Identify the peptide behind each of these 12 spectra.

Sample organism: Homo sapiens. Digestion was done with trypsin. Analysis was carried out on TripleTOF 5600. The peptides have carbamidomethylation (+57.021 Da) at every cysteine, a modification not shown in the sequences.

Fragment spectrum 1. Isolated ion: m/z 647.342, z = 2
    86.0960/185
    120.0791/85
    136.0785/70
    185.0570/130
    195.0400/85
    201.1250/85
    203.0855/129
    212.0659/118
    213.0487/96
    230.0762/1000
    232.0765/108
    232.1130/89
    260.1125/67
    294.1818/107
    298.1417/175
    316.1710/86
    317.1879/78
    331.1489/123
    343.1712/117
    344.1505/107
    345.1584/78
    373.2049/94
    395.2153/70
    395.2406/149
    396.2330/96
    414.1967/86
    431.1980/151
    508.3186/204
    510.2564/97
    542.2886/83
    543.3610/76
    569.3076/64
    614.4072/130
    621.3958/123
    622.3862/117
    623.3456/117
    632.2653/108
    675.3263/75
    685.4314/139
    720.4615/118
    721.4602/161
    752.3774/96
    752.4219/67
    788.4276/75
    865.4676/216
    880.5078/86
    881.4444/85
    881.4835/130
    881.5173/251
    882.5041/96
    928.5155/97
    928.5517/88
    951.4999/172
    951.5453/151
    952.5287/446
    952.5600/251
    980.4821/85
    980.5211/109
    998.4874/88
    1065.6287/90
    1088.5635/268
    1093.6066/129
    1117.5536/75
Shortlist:
* DNIACVILTFK, 99%
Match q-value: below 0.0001
Observed mass: 1292.669 Da
Fragment annotation:
* 294.1818 = y2
* 508.3186 = y4
* 621.3958 = y5
* 720.4615 = y6
* 880.5078 = y7
* 951.5453 = y8
* 230.0762 = b2
* 414.1967 = b4
* 212.0659 = b2-H2O
* 213.0487 = b2-NH3
* 881.4444 = b8-H2O
* 345.1584 = internal IAC
* 86.0960 = immonium L/I
* 120.0791 = immonium F

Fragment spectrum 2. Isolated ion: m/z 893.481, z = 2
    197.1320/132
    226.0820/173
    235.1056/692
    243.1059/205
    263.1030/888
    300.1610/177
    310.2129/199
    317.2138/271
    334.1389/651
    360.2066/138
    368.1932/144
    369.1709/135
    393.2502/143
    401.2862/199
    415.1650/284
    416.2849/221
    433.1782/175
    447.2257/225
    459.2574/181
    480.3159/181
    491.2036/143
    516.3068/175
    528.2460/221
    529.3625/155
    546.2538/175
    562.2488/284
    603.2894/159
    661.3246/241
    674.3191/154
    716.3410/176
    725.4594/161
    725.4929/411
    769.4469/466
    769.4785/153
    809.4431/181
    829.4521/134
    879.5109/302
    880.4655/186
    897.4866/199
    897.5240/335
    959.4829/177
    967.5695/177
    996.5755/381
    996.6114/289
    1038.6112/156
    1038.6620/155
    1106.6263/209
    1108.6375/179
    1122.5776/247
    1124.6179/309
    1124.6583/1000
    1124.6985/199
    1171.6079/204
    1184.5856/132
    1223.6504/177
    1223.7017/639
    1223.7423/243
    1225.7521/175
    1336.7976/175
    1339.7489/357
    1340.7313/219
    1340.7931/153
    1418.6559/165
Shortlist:
* DFALDVSANQPVLVAVK, 99%
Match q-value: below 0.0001
Observed mass: 1784.947 Da
Fragment annotation:
* 317.2138 = y3
* 416.2849 = y4
* 529.3625 = y5
* 725.4929 = y7
* 1038.6112 = y10
* 1339.7489 = y13
* 263.1030 = b2
* 334.1389 = b3
* 447.2257 = b4
* 562.2488 = b5
* 661.3246 = b6
* 1108.6375 = y11-NH3
* 235.1056 = a2
* 310.2129 = internal PVL
* 480.3159 = internal PVLVA

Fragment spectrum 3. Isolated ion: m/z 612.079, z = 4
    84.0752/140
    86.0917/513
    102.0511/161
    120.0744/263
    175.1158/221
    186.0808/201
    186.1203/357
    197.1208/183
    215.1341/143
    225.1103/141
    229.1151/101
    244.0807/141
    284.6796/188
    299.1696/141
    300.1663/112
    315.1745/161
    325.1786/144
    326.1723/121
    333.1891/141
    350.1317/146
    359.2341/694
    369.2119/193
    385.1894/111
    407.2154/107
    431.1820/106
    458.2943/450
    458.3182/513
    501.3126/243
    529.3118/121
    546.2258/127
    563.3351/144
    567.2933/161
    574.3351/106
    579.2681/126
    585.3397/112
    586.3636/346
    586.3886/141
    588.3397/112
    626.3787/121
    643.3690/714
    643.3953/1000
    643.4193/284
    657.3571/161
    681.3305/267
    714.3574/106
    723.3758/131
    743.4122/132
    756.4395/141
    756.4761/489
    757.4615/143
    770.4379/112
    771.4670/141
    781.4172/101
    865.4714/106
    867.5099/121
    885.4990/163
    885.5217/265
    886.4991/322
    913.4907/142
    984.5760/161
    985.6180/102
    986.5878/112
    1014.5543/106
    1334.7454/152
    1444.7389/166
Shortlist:
* GKFPVQLENVDSFVELGQVALR, 90%
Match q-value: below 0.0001
Observed mass: 2444.287 Da
Fragment annotation:
* 175.1158 = y1
* 359.2341 = y3
* 586.3636 = y5
* 643.3953 = y6
* 756.4761 = y7
* 885.5217 = y8
* 984.5760 = y9
* 186.1203 = b2
* 333.1891 = b3
* 529.3118 = b5
* 657.3571 = b6
* 770.4379 = b7
* 867.5099 = y8-H2O
* 315.1745 = b3-H2O
* 1444.7389 = b13-NH3
* 501.3126 = a5
* 299.1696 = internal LGQ
* 350.1317 = internal DSF

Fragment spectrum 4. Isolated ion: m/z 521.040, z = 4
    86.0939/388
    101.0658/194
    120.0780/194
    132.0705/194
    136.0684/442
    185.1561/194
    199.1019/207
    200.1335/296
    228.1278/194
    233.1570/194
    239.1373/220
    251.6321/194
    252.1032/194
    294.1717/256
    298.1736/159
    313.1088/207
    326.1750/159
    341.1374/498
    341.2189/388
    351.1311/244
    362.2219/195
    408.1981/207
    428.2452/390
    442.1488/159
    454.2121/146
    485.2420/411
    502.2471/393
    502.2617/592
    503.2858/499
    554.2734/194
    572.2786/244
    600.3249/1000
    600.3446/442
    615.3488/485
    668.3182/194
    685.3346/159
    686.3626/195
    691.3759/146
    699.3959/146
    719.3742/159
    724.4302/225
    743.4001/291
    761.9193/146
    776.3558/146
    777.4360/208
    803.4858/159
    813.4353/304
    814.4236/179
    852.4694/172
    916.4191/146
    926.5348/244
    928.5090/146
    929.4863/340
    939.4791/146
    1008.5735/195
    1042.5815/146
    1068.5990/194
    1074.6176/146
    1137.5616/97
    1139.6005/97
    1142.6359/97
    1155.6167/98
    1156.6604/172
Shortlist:
* NLISPDLGVVFLNVPENLK, 90%
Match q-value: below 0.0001
Observed mass: 2080.131 Da
Fragment annotation:
* 503.2858 = y4
* 600.3446 = y5
* 699.3959 = y6
* 813.4353 = y7
* 926.5348 = y8
* 341.2189 = b3
* 428.2452 = b4
* 1008.5735 = b10
* 86.0939 = immonium L/I
* 120.0780 = immonium F

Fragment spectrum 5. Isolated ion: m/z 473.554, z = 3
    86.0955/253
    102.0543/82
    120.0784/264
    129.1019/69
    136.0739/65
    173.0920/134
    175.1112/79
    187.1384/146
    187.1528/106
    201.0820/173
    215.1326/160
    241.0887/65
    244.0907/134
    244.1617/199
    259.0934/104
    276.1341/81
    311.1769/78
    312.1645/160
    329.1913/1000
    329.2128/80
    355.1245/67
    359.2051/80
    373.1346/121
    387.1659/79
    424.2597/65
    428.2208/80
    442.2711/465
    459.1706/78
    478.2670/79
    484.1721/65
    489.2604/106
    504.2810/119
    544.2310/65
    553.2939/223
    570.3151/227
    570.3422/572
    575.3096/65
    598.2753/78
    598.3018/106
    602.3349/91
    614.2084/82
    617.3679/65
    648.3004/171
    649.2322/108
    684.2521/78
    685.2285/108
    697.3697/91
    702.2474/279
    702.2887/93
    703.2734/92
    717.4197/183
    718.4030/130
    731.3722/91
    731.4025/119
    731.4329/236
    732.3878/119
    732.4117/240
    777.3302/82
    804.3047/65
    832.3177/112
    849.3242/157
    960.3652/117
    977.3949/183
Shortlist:
* AEEENEFQIPGR, 90%
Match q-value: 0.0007
Observed mass: 1417.640 Da
Fragment annotation:
* 329.1913 = y3
* 442.2711 = y4
* 570.3422 = y5
* 359.2051 = y6++
* 459.1706 = b4
* 702.2474 = b6
* 849.3242 = b7
* 977.3949 = b8
* 312.1645 = y3-NH3
* 684.2521 = b6-H2O
* 685.2285 = b6-NH3
* 960.3652 = b8-NH3
* 173.0920 = a2
* 244.0907 = internal EN
* 259.0934 = internal EE
* 276.1341 = internal FQ
* 355.1245 = internal EEN-H2O
* 373.1346 = internal EEN
* 86.0955 = immonium L/I
* 102.0543 = immonium E
* 120.0784 = immonium F

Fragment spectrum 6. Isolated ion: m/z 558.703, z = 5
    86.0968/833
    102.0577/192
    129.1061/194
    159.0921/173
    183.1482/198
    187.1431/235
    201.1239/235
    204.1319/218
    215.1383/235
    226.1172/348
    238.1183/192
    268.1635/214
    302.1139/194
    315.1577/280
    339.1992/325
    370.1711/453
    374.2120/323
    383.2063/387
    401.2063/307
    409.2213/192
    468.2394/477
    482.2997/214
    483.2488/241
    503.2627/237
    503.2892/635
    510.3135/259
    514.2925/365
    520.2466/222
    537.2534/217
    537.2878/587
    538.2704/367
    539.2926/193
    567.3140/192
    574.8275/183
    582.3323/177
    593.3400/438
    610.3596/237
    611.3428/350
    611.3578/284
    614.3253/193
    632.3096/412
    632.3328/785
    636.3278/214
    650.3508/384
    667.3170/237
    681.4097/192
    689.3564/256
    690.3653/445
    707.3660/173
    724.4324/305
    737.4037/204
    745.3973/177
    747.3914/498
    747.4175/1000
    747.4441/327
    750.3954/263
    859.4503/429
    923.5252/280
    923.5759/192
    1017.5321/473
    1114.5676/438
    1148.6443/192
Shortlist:
* GGKPGLTIQAPQLEVSVPSANIEGLEGK, 90%
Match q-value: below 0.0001
Observed mass: 2788.479 Da
Fragment annotation:
* 204.1319 = y2
* 503.2892 = y5
* 632.3328 = y6
* 745.3973 = y7
* 859.4503 = y8
* 1017.5321 = y10
* 1114.5676 = y11
* 510.3135 = b6
* 611.3578 = b7
* 724.4324 = b8
* 923.5252 = b10
* 1148.6443 = b12
* 574.8275 = b12++
* 614.3253 = y6-H2O
* 226.1172 = b3-NH3
* 593.3400 = b7-H2O
* 268.1635 = internal PGL
* 370.1711 = internal PSAN
* 482.2997 = internal PGLTI
* 567.3140 = internal PQLEV
* 610.3596 = internal PGLTIQ
* 86.0968 = immonium L/I

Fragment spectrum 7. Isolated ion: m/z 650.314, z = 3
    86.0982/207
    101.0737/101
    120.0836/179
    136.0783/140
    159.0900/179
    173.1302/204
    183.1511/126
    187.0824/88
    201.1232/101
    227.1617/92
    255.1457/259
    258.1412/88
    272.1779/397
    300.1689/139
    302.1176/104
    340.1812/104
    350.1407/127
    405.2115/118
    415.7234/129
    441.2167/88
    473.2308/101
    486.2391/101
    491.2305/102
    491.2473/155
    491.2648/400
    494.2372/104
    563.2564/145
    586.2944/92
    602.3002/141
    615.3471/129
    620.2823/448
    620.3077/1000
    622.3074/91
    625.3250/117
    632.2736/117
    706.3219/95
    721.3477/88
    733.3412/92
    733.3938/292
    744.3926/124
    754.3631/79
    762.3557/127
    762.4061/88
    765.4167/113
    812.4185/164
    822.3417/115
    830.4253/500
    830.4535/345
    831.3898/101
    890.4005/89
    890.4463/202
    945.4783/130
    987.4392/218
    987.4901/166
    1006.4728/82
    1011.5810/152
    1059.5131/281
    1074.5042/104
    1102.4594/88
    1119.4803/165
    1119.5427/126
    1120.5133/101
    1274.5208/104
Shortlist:
* WLADYLQDNPIETSGAR, 90%
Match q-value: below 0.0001
Observed mass: 1947.920 Da
Fragment annotation:
* 491.2648 = y5
* 620.3077 = y6
* 733.3938 = y7
* 830.4253 = y8
* 415.7234 = y8++
* 1059.5131 = y10
* 300.1689 = b2
* 486.2391 = b4
* 890.4463 = b7
* 602.3002 = y6-H2O
* 812.4185 = y8-H2O
* 987.4392 = b8-H2O
* 272.1779 = a2
* 86.0982 = immonium L/I
* 136.0783 = immonium Y
* 159.0900 = immonium W

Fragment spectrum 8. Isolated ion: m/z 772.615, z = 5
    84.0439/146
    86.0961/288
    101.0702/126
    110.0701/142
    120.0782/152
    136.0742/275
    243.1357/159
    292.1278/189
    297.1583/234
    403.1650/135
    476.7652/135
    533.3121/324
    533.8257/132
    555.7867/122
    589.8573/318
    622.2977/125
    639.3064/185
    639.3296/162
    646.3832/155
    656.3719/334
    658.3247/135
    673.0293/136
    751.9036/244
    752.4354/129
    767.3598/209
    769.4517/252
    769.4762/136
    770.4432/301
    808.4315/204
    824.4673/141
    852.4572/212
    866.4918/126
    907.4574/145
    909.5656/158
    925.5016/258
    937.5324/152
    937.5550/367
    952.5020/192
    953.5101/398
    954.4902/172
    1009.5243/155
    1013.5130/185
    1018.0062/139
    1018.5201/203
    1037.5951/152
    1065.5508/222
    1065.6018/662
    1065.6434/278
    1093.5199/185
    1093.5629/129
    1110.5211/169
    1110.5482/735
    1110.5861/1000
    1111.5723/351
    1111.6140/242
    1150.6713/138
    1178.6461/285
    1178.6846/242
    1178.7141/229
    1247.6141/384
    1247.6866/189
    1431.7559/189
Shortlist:
* LASLRDLPAQLLELYQQGFSLAALHPFVQPTHER, 90%
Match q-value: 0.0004
Observed mass: 3858.039 Da
Fragment annotation:
* 639.3296 = y5
* 1013.5130 = y8
* 1110.5861 = y9
* 555.7867 = y9++
* 1247.6141 = y10
* 1431.7559 = y12
* 751.9036 = y13++
* 808.4315 = y14++
* 925.5016 = y16++
* 656.3719 = b6
* 769.4517 = b7
* 937.5550 = b9
* 1065.6018 = b10
* 533.3121 = b10++
* 1178.6846 = b11
* 589.8573 = b11++
* 646.3832 = b12++
* 622.2977 = y5-NH3
* 1093.5629 = y9-NH3
* 1009.5243 = y18-NH3++
* 752.4354 = b7-NH3
* 243.1357 = internal LE
* 292.1278 = internal YQ
* 84.0439 = immonium E-H2O
* 86.0961 = immonium L/I
* 101.0702 = immonium Q
* 110.0701 = immonium H
* 120.0782 = immonium F
* 136.0742 = immonium Y

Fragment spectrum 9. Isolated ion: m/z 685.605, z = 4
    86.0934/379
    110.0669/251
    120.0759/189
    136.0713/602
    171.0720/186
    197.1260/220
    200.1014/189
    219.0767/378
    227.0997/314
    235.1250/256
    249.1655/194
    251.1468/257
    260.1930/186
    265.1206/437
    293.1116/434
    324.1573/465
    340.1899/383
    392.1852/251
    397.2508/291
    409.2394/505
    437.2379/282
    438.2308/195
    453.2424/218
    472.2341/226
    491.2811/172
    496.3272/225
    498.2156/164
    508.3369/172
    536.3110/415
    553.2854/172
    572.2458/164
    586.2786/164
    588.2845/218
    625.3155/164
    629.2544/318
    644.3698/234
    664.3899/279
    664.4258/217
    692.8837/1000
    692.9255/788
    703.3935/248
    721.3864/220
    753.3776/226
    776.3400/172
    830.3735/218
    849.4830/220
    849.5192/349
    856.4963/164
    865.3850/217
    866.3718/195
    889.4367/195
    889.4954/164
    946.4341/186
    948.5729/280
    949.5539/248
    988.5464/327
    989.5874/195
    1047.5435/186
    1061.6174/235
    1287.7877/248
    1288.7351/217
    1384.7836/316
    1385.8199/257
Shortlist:
* DMETIGFAVYEVPPELVGQPAVHLK, 90%
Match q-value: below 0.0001
Observed mass: 2738.391 Da
Fragment annotation:
* 260.1930 = y2
* 397.2508 = y3
* 496.3272 = y4
* 664.4258 = y6
* 849.4830 = y8
* 948.5729 = y9
* 644.3698 = y12++
* 1384.7836 = y13
* 692.8837 = y13++
* 865.3850 = b8
* 572.2458 = b5-H2O
* 629.2544 = b6-H2O
* 776.3400 = b7-H2O
* 946.4341 = b9-H2O
* 219.0767 = a2
* 86.0934 = immonium L/I

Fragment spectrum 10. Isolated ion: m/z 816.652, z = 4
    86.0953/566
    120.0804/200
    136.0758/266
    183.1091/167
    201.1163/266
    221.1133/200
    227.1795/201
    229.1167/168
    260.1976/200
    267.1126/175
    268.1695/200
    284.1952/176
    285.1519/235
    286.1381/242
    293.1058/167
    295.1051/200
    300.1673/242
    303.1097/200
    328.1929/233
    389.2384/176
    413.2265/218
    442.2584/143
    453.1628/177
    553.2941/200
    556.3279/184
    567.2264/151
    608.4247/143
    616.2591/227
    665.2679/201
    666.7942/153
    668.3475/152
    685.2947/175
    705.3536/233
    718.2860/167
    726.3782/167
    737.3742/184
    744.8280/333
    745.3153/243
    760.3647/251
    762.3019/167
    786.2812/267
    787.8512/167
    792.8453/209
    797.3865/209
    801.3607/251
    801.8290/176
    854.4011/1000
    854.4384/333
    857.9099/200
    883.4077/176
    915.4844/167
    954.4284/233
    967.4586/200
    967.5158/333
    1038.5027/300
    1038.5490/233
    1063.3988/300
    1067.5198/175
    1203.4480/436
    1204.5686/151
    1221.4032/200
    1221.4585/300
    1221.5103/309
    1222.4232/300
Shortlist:
* SANYCHTSQGDPIGLILLGEVALGNMYELK, 90%
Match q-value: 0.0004
Observed mass: 3262.579 Da
Fragment annotation:
* 260.1976 = y2
* 389.2384 = y3
* 797.3865 = y6
* 854.4011 = y7
* 1038.5490 = y9
* 1221.4585 = b11
* 801.3607 = b15++
* 857.9099 = b16++
* 1203.4480 = b11-H2O
* 792.8453 = b15-NH3++
* 284.1952 = internal IGL
* 286.1381 = internal GEV
* 86.0953 = immonium L/I
* 136.0758 = immonium Y

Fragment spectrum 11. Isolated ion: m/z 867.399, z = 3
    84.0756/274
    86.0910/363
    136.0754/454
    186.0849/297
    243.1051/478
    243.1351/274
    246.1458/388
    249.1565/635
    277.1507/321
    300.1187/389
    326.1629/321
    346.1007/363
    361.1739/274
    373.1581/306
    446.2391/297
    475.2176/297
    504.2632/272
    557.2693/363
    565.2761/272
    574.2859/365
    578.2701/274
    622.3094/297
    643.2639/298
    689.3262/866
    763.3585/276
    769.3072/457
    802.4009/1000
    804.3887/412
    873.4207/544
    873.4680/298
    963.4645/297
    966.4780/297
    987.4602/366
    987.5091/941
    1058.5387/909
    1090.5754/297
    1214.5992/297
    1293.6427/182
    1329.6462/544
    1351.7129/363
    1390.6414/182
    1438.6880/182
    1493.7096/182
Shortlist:
* IYDDDFFQNLDGVANALDNVDAR, 90%
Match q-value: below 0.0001
Observed mass: 2599.175 Da
Fragment annotation:
* 574.2859 = y5
* 689.3262 = y6
* 802.4009 = y7
* 1058.5387 = y10
* 1214.5992 = y12
* 1329.6462 = y13
* 277.1507 = b2
* 769.3072 = b6
* 557.2693 = y5-NH3
* 249.1565 = a2
* 136.0754 = immonium Y

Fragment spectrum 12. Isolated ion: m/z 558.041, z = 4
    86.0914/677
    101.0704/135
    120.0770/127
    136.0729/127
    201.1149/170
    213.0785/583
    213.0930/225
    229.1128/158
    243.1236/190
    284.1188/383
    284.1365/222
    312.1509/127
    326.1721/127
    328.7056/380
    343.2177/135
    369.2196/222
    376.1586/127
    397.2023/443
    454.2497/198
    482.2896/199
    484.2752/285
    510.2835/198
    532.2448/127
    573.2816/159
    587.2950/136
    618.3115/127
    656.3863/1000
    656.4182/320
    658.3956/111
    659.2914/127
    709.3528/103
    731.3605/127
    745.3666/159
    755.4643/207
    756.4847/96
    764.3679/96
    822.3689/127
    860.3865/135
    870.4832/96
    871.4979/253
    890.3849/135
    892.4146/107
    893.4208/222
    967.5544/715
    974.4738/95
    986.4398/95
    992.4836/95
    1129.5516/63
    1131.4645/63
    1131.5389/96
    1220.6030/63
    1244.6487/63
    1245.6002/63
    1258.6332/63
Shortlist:
* GAIETYQEVASLPDVPADLLK, 90%
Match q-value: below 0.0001
Observed mass: 2228.135 Da
Fragment annotation:
* 656.3863 = y6
* 328.7056 = y6++
* 755.4643 = y7
* 870.4832 = y8
* 967.5544 = y9
* 484.2752 = y9++
* 892.4146 = b8
* 1131.5389 = b11-H2O
* 1245.6002 = b12-NH3
* 101.0704 = a2
* 326.1721 = internal LPD
* 136.0729 = immonium Y